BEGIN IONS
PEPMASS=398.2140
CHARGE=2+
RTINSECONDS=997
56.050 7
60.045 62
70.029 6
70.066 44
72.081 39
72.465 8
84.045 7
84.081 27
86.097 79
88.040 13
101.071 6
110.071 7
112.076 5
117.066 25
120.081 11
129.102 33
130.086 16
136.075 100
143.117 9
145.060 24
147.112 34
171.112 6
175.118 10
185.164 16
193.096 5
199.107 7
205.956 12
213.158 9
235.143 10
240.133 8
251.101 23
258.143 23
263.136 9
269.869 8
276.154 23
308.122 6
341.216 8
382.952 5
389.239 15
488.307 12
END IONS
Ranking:
1. SGYVIEK 0.99
Chemical formula: C36H58N8O12 | Calculated mass: 794.4174 Da | Error: -5.0 ppm | Intensity explained: 73% | Bonds covered: 5 of 6 | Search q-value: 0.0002 | Protein: Proteasome-associated ATPase (arc, A0A0K2GG68) | Protein positions: 212-218 | Organism: Nitrospira moscoviensis | Measured neutral mass: 794.413 Da | Stretches of unproven order: S1-G2
Assignments: [(136.075, "immonium Y"), (86.097, "immonium L/I"), (60.045, "a1"), (72.081, "immonium V"), (147.112, "y1"), (129.102, "y1-H2O"), (84.081, "immonium K-NH3"), (117.066, "a2"), (145.060, "b2"), (258.143, "y2-H2O"), (276.154, "y2"), (130.086, "y1-NH3"), (185.164, "internal VI-CO"), (389.239, "y3"), (488.307, "y4"), (235.143, "internal YV-CO"), (213.158, "internal VI"), (263.136, "internal YV"), (84.045, "immonium E-H2O"), (308.122, "b3")]

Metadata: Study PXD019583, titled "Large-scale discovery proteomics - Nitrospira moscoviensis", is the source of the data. Derived from Nitrospira moscoviensis. Sample details: run type: fraction series; strain: M-1; genome: NZ_CP011801.1; material: cells; medium: NOB mineral salts medium with nitrite; setting: membrane bioreactor, steady state; extract: soluble protein fraction, high pH reversed-phase fractionated; fraction: high pH fraction 2. enzyme=trypsin. Spectrometer: Q Exactive.